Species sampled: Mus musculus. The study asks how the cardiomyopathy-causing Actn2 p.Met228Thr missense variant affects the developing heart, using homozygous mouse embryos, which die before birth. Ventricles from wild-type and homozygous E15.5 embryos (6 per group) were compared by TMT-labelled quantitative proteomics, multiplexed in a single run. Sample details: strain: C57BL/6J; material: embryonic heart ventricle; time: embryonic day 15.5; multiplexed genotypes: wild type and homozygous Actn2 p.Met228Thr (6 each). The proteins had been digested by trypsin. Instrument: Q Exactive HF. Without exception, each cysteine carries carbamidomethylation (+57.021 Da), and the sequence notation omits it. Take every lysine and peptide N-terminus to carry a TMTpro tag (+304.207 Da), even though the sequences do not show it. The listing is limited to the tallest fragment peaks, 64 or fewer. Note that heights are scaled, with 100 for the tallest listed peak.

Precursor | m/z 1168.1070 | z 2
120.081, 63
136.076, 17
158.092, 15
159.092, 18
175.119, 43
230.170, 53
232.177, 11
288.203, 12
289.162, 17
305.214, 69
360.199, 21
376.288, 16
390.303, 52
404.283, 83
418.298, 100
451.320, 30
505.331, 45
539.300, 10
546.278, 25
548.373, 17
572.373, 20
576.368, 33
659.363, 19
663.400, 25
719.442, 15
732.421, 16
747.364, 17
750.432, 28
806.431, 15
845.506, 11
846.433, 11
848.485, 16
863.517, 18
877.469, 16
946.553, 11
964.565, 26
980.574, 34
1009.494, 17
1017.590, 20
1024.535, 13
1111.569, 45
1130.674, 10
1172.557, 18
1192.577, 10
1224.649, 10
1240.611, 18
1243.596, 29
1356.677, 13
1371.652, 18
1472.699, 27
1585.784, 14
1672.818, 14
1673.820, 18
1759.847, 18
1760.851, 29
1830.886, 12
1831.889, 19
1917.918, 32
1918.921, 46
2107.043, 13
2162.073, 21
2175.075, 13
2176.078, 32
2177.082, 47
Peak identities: y1+ +R = 175.119, y3+ +GG = 289.162, y4+ +A = 360.199, y5+ +W = 546.278, y6+ +L = 659.363, y7+ +F = 806.431, y8+ +A = 877.469, y9+ +F = 1024.535, y10+ +S = 1111.569, y11+ +E = 1240.611, y12+ +M = 1371.652, y13+ +T = 1472.699, y14+ +L = 1585.784, y15+ +S = 1672.818, y16+ +S = 1759.847, y17+ +A = 1830.886, y18+ +S = 1917.918, b1+ +L = 418.298, b2+ +S = 505.331, b3+ +A = 576.368, b4+ +S = 663.400, b5+ +S = 750.432, b6+ +L = 863.517, b7+ +T = 964.565, b9+ +ME = 1224.649, y1-NH3+ = 158.092, b5-H2O+ = 732.421, b6-H2O+ = 845.506, b7-H2O+ = 946.553, a1+ = 390.303, a3+ = 548.373, imm F = 120.081, imm W = 159.092, whole tag = 305.214, y15+ M+1 = 1673.820, y16+ M+1 = 1760.851, y17+ M+1 = 1831.889, y18+ M+1 = 1918.921
Proposed sequence: LSASSLTMESFAFLWAGGR (high, 99%)
Modifications: only the fixed ones | Elemental formula: C100[13C]7H164N24[15N]2O30S | Monoisotopic mass: 2334.2003 Da | Cleavages seen: 17 of 18 | Source protein: Heterogeneous nuclear ribonucleoprotein U (Hnrnpu, Q8VEK3) | Residues: 282-300 | Taxon: Mus musculus | Precursor neutral mass: 2334.199 Da | Order not shown by the fragments: none